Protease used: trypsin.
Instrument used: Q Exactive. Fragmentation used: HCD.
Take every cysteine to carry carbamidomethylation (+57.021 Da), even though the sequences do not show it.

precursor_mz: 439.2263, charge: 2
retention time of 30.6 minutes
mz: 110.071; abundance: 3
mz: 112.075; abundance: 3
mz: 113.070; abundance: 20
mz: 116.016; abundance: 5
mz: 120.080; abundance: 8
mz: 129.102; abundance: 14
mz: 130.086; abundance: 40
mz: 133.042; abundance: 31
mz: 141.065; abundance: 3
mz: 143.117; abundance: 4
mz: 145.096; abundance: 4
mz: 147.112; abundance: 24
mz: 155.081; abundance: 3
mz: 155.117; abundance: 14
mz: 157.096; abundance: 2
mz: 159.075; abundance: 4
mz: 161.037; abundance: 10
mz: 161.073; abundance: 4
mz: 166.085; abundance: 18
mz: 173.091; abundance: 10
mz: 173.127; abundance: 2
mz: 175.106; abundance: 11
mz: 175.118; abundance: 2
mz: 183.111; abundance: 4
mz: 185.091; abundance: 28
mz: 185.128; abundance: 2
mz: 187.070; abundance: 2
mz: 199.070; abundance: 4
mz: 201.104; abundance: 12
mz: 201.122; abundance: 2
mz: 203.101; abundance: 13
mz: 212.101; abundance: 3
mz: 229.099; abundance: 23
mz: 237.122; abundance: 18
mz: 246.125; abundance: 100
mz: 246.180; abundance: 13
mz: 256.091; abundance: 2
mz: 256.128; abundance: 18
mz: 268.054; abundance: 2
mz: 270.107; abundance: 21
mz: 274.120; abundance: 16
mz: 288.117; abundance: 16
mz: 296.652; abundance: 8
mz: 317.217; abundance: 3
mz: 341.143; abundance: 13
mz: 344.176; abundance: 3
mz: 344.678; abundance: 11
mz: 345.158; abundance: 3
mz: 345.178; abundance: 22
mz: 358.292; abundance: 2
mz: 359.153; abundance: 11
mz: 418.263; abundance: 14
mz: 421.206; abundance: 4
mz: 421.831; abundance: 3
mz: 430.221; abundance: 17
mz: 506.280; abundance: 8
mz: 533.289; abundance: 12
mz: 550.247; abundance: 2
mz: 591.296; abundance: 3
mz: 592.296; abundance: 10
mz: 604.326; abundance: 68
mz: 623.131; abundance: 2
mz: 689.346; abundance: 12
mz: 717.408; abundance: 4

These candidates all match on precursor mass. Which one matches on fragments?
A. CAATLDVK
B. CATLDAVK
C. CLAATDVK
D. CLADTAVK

Choice D, CLADTAVK. Ion matches (b and y): 3 for A, 4 for B, 7 for C and 9 for D.

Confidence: confident
Fragment matches: 129.102 is y1-H2O | 130.086 is y1-NH3 | 133.042 is a1 | 145.096 is internal-TA-CO | 147.112 is y1 | 155.081 is internal-TA-H2O | 159.075 is internal-AD-CO | 173.091 is internal-TA | 185.128 is internal-LA | 187.070 is internal-AD | 201.122 is y4-NH3²⁺ | 246.125 is a2 | 246.180 is y2 | 270.107 is internal-ADT-H2O | 274.120 is b2 | 288.117 is internal-ADT | 317.217 is y3 | 345.158 is b3 | 359.153 is internal-ADTA | 418.263 is y4 | 430.221 is parent-H2O²⁺ | 533.289 is y5 | 604.326 is y6 | 717.408 is y7